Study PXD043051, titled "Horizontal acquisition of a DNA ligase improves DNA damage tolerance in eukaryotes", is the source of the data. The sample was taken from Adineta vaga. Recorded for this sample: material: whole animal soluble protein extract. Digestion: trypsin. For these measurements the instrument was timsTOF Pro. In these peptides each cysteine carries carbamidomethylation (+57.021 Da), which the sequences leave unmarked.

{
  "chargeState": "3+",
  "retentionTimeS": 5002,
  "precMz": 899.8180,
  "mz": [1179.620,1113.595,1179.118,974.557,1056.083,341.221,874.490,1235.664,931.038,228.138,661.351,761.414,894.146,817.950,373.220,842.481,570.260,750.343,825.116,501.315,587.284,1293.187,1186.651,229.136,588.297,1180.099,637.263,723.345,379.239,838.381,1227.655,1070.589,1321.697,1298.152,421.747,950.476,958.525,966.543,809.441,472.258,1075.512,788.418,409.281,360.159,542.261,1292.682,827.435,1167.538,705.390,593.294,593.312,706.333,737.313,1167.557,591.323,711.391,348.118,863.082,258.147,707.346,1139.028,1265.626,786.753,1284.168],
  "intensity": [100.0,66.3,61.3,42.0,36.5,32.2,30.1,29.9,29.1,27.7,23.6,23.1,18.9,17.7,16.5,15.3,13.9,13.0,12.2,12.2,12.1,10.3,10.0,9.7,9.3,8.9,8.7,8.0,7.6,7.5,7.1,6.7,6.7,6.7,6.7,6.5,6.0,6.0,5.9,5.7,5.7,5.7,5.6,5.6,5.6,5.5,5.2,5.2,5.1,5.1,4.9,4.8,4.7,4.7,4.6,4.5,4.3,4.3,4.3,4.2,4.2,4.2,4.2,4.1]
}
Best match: unknown
Neutral mass: 2696.432 Da